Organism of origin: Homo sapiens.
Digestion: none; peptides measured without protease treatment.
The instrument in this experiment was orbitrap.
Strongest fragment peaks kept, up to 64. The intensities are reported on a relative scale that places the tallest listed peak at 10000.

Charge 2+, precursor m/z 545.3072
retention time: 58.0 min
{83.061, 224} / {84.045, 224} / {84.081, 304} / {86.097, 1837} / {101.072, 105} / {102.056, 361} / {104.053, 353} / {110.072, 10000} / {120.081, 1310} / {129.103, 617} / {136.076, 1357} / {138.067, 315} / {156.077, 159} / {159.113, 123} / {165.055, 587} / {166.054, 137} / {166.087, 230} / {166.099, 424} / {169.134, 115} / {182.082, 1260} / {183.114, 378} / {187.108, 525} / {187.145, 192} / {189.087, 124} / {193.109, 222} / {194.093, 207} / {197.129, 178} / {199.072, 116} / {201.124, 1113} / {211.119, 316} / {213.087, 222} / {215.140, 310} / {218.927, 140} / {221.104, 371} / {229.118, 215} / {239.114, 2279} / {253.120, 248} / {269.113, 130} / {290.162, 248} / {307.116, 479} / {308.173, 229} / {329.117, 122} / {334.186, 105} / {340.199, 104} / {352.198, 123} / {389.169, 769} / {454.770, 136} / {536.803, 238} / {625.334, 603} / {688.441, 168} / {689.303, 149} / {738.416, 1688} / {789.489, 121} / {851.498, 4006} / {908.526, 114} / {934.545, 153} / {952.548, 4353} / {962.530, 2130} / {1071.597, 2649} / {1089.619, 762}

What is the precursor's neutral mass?
The neutral mass is 1088.600 Da, from (m/z − 1.00728) × 2.

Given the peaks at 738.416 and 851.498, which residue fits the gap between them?
The spacing of 113.082 matches leucine or isoleucine (L/I), whose residue mass is 113.084.

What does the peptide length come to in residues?
9 residues long.

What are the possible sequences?
1. HTLNLLELH 95%

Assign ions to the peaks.
156.077 (y1), 738.416 (y6), 851.498 (y7), 952.548 (y8), 239.114 (b2), 352.198 (b3), 290.162 (b5++), 934.545 (b8), 138.067 (y1-H2O), 221.104 (b2-H2O), 334.186 (b3-H2O), 211.119 (a2), 187.145 (internal TL-CO), 197.129 (internal TL-H2O), 215.140 (internal TL), 84.045 (E-H2O immonium), 86.097 (L/I immonium), 102.056 (E immonium), 110.072 (H immonium)

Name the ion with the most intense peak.
For m/z 110.072, the assignment is H immonium: the immonium ion of histidine.

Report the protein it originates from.
Chemerin-like receptor 1 (CMKLR1, Q99788), residues 277 to 285.

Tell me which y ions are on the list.
y1, y6, y7 and y8.

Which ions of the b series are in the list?
b2, b3, b5 and b8.